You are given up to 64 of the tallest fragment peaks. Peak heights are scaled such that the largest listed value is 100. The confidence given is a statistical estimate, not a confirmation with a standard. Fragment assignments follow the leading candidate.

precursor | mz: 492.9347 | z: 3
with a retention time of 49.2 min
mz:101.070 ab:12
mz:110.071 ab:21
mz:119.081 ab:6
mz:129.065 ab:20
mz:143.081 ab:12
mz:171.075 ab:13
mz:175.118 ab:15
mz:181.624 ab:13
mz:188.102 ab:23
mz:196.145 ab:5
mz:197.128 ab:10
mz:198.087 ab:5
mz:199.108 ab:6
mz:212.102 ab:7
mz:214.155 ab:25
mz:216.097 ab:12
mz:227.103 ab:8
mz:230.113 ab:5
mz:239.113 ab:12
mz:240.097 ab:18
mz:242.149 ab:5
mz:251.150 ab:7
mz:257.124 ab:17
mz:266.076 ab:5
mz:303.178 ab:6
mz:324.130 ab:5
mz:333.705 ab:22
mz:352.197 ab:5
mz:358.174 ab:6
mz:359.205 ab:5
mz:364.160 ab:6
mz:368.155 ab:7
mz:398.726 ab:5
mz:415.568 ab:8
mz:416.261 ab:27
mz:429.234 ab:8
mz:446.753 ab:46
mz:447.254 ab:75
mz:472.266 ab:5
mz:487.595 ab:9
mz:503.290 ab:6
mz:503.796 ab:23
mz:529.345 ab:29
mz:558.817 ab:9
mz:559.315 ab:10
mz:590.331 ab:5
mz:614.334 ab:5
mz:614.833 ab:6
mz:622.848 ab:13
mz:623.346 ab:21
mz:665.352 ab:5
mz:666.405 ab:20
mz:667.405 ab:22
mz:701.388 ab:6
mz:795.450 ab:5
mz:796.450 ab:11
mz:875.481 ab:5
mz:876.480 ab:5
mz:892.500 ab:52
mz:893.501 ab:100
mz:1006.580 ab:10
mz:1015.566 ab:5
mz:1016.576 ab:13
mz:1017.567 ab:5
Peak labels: 175.118 -> y1 +R, 303.178 -> y2 +Q, 416.261 -> y3 +L, 529.345 -> y4 +L, 666.405 -> y5 +H, 333.705 -> y5++, 795.450 -> y6 +E, 892.500 -> y7 +P, 446.753 -> y7++, 503.290 -> y8++ +I, 216.097 -> b2 +NT, 875.481 -> y7-NH3, 198.087 -> b2-H2O, 188.102 -> a2, 358.174 -> internal TQQ, 364.160 -> internal PEH, 590.331 -> internal PEHLL, 101.070 -> imm(Q), 110.071 -> imm(H), 876.480 -> y7-NH3 isotope
Match: NTQQIPEHLLQR
ID confidence: 99%
PTMs: none | Elemental formula: C63H105N21O20 | Mass error: -1.5 ppm | Backbone bonds with an ion: 9 of 11 | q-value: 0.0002 | Observed mass: 1475.782 Da

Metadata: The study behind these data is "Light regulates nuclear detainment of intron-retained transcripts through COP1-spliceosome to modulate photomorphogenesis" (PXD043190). Taxon: Arabidopsis thaliana. The sample was digested using trypsin. Acquisition details: instrument Orbitrap Fusion, fragmentation HCD.